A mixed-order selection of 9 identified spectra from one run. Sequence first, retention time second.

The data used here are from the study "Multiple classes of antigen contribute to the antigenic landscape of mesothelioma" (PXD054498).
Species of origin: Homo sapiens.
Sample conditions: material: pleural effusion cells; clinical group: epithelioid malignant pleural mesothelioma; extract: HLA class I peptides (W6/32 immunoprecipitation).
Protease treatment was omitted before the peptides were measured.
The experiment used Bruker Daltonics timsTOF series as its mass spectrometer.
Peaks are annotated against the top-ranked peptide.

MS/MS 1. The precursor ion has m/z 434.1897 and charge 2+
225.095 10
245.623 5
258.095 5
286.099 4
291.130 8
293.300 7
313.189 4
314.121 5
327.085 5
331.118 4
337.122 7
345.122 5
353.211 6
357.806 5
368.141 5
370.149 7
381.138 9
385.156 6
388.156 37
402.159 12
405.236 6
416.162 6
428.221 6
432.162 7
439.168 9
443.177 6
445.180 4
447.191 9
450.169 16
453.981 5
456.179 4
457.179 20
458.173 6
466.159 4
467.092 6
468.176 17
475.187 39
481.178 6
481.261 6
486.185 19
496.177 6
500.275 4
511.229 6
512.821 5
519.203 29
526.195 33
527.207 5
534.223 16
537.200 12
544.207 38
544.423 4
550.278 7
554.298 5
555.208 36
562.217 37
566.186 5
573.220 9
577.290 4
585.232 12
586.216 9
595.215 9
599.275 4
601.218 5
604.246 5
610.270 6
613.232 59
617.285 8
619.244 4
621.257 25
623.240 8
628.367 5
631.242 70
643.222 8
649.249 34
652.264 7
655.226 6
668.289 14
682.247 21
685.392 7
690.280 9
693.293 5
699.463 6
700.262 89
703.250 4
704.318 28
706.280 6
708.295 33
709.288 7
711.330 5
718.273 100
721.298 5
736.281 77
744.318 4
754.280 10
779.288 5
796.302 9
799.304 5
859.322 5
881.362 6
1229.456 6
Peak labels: 617.285 -> y6, 704.318 -> y7, 388.156 -> b3, 475.187 -> b4, 562.217 -> b5, 649.249 -> b6, 736.281 -> b7, 599.275 -> y6-18, 370.149 -> b3-18, 457.179 -> b4-18, 544.207 -> b5-18, 631.242 -> b6-18, 718.273 -> b7-18, 447.191 -> a4, 534.223 -> a5, 621.257 -> a6, 708.295 -> a7, 709.288 -> a7 isotope
Sequence: YSHSSSSL (secure)
Eluted at 5.6 min

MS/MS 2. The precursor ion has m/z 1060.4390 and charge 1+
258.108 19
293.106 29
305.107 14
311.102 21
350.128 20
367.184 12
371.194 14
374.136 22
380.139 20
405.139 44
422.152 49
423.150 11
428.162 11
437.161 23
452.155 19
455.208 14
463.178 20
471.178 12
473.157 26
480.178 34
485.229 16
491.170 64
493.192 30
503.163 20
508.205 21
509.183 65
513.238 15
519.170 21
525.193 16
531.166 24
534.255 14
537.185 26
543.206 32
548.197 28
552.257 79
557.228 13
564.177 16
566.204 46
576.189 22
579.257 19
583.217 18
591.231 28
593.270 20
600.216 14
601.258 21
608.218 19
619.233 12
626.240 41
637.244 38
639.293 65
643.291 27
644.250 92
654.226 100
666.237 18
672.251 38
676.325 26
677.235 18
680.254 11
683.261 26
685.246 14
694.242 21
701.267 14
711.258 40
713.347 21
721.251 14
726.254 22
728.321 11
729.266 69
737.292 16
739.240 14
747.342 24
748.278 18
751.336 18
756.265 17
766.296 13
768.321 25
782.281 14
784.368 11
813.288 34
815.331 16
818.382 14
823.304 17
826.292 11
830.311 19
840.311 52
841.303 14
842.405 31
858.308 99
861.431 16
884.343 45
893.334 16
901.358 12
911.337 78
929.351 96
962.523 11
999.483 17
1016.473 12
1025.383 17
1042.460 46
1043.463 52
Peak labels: 552.257 -> y5, 639.293 -> y6, 768.321 -> y7, 293.106 -> b2, 422.152 -> b3, 509.183 -> b4, 672.251 -> b5, 729.266 -> b6, 858.308 -> b7, 929.351 -> b8, 371.194 -> y4-18, 534.255 -> y5-18, 491.170 -> b4-18, 654.226 -> b5-18, 711.258 -> b6-18, 840.311 -> b7-18, 911.337 -> b8-18, 644.250 -> a5, 701.267 -> a6, 830.311 -> a7, 901.358 -> a8, 258.108 -> int GEA, 350.128 -> int YGE, 380.139 -> int ESY, 437.161 -> int ESYG, 423.150 -> b3 isotope, 841.303 -> b7-18 isotope
Sequence: YEESYGEAL (secure)
Eluted at 22.0 min

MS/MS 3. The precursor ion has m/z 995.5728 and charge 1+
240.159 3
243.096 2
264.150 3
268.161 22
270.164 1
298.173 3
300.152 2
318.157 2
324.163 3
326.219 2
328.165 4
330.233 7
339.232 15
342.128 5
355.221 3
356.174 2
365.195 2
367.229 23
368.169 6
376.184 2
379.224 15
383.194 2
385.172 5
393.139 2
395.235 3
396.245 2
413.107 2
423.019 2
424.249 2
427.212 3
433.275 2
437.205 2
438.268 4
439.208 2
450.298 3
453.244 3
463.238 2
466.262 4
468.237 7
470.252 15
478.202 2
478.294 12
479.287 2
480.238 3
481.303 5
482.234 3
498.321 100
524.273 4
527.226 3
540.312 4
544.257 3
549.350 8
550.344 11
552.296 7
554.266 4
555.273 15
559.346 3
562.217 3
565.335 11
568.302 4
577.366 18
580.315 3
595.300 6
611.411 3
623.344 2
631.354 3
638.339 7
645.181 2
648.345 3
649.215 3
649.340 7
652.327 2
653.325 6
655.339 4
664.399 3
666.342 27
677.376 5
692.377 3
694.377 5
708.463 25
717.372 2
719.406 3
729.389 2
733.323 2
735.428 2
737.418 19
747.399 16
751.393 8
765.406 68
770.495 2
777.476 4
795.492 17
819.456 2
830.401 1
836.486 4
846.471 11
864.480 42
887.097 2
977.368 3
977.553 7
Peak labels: 330.233 -> y3, 498.321 -> y5, 611.411 -> y6, 708.463 -> y7, 795.492 -> y8, 385.172 -> b4, 595.300 -> b6, 666.342 -> b7, 765.406 -> b8, 864.480 -> b9, 777.476 -> y8-18, 480.238 -> b5-18, 648.345 -> b7-18, 747.399 -> b8-18, 846.471 -> b9-18, 638.339 -> a7, 737.418 -> a8, 836.486 -> a9, 977.553 -> precursor-18, 268.161 -> int PAV, 298.173 -> int SPL, 367.229 -> int PAVV, 427.212 -> int ESPL, 478.294 -> int PLPAV, 577.366 -> int PLPAVV
Sequence: AESPLPAVVL (secure)
Eluted at 51.3 min

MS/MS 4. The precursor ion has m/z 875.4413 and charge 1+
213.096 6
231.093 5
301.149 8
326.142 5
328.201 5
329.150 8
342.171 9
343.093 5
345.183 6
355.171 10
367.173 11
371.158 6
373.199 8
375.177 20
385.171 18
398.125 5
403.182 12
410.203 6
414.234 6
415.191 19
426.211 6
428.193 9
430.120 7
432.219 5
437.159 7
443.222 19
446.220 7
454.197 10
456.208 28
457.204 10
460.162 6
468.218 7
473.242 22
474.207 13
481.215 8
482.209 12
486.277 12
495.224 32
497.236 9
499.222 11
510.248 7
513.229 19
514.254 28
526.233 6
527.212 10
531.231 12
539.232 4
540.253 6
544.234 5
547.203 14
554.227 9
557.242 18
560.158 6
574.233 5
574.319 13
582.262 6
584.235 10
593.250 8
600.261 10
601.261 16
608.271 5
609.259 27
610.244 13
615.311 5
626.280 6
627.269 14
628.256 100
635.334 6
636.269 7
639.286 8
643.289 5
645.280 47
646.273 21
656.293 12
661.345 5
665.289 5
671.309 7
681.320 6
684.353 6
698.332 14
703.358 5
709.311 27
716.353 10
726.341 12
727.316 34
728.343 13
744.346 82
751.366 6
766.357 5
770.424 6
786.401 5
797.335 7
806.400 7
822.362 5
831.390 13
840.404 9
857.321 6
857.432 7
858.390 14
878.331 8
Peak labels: 574.319 -> y6, 231.093 -> b2, 403.182 -> b4, 474.207 -> b5, 531.231 -> b6, 645.280 -> b7, 744.346 -> b8, 385.171 -> b4-18, 456.208 -> b5-18, 513.229 -> b6-18, 627.269 -> b7-18, 628.256 -> b7-17, 726.341 -> b8-18, 727.316 -> b8-17, 446.220 -> a5, 716.353 -> a8, 857.432 -> precursor-18, 858.390 -> precursor-17, 301.149 -> int ATAG, 342.171 -> int AGNV, 457.204 -> b5-18 isotope, 646.273 -> b7 isotope
Sequence: TEATAGNVL (secure)
Eluted at 18.9 min

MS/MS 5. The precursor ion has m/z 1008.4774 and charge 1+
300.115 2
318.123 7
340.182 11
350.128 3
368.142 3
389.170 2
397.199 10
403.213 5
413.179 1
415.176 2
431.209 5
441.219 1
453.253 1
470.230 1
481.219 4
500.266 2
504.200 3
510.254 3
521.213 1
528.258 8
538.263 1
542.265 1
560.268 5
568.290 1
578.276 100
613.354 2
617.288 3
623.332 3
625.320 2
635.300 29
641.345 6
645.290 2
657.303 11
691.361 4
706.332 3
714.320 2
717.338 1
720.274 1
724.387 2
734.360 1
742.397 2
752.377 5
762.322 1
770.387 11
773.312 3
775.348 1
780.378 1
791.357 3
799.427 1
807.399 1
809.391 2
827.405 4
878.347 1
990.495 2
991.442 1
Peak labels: 368.142 -> y3, 481.219 -> y4, 578.276 -> y5, 691.361 -> y6, 318.123 -> b3, 431.209 -> b4, 528.258 -> b5, 641.345 -> b6, 770.387 -> b7, 827.405 -> b8, 350.128 -> y3-18, 560.268 -> y5-18, 510.254 -> b5-18, 623.332 -> b6-18, 752.377 -> b7-18, 809.391 -> b8-18, 403.213 -> a4, 500.266 -> a5, 613.354 -> a6, 742.397 -> a7, 991.442 -> precursor-17, 340.182 -> int PLE, 397.199 -> int PLEG
Sequence: TTDIPLEGY (secure)
Eluted at 33.1 min

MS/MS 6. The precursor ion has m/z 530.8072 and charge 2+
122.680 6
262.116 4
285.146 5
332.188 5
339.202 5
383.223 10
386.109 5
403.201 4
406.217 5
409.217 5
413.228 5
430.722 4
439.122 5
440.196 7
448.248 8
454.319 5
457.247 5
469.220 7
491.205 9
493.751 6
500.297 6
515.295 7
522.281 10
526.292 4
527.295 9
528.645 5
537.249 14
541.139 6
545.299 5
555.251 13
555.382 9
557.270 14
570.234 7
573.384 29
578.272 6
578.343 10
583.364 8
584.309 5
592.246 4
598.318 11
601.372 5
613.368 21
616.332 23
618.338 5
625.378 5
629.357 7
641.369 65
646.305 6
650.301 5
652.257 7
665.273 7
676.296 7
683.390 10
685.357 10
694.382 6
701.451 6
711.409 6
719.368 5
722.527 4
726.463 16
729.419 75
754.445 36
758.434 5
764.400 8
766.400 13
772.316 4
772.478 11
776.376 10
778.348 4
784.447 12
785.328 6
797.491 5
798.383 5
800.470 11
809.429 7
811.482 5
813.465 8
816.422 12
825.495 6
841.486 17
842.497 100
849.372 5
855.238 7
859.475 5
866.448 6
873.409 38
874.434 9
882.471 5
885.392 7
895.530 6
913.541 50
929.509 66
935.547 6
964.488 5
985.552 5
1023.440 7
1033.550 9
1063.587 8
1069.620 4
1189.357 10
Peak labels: 616.332 -> y5, 842.497 -> y7, 913.541 -> y8, 332.188 -> b3, 601.372 -> b5, 729.419 -> b6, 800.470 -> b7, 929.509 -> b8, 598.318 -> y5-18, 413.228 -> y7-17^2+, 895.530 -> y8-18, 583.364 -> b5-18, 711.409 -> b6-18, 573.384 -> a5, 772.478 -> a7, 522.281 -> precursor-17^2+
Sequence: FAILRQAEL (secure)
Eluted at 37.7 min

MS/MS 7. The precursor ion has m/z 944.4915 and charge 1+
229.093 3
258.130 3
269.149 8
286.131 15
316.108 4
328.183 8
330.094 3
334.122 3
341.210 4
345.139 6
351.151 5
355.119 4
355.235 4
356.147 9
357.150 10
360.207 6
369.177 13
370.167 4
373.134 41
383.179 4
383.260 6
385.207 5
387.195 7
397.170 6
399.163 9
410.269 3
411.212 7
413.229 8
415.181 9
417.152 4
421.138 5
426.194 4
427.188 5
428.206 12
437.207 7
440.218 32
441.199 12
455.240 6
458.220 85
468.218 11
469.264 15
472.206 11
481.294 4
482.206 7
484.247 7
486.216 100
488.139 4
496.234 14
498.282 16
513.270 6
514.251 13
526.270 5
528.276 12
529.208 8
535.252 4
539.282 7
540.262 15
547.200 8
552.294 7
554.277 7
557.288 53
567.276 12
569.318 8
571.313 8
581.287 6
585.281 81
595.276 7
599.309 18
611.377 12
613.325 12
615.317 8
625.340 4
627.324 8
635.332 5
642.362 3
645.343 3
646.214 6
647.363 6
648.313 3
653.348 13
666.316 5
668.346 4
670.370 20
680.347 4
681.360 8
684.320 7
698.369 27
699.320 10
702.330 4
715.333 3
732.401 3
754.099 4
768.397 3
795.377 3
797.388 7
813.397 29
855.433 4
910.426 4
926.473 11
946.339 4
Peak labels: 360.207 -> y3, 316.108 -> b3, 373.134 -> b4, 486.216 -> b5, 585.281 -> b6, 698.369 -> b7, 813.397 -> b8, 611.377 -> y6-18, 855.433 -> y8-18, 355.119 -> b4-18, 468.218 -> b5-18, 567.276 -> b6-18, 680.347 -> b7-18, 795.377 -> b8-18, 345.139 -> a4, 458.220 -> a5, 557.288 -> a6, 670.370 -> a7, 926.473 -> precursor-18, 328.183 -> int VLD, 383.260 -> int GIVL, 385.207 -> int DGIV, 415.181 -> int EDGI
Sequence: AEDGIVLDL (secure)
Eluted at 49.2 min

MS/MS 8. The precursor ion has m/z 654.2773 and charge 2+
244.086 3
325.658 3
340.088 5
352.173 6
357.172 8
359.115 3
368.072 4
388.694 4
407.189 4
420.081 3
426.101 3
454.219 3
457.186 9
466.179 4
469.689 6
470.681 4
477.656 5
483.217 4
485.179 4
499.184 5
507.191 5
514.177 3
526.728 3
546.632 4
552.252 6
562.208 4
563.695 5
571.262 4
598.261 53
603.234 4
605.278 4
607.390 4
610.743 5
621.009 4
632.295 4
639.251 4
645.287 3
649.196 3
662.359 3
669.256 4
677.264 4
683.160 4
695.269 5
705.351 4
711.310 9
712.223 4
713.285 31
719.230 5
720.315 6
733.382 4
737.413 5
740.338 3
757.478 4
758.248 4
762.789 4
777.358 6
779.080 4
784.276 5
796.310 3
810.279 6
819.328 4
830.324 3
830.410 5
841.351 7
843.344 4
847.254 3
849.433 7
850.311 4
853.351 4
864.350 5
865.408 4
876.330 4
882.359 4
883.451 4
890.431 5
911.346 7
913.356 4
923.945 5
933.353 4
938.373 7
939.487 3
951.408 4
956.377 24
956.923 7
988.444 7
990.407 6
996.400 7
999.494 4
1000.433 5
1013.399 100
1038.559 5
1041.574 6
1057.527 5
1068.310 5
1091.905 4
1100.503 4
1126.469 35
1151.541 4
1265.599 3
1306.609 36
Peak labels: 352.173 -> y3, 485.179 -> b4, 598.261 -> b5, 713.285 -> b6, 841.351 -> b7, 956.377 -> b8, 1013.399 -> b9, 507.191 -> b9^2+, 1126.469 -> b10, 695.269 -> b6-18, 938.373 -> b8-18, 469.689 -> b8-18^2+, 996.400 -> b9-17, 457.186 -> a4, 645.287 -> precursor-18^2+, 357.172 -> int IDQ, 359.115 -> int DQD
Sequence: HTDMIDQDGLY (secure)
Eluted at 25.1 min

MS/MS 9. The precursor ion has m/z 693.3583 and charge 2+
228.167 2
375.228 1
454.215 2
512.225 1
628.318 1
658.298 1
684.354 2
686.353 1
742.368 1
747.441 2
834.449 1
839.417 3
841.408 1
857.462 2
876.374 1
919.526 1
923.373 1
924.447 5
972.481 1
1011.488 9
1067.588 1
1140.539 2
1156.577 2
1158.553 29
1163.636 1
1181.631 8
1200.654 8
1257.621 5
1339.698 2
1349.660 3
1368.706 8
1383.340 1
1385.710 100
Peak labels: 924.447 -> y7, 1011.488 -> y8, 1158.553 -> y9, 1257.621 -> y10, 228.167 -> b2, 375.228 -> b3, 834.449 -> b7, 1181.631 -> b10, 454.215 -> y7-17^2+, 1140.539 -> y9-18, 1163.636 -> b10-18, 684.354 -> precursor-18^2+, 1385.710 -> precursor
Sequence: KVFSSERLFSW (secure)
Eluted at 43.3 min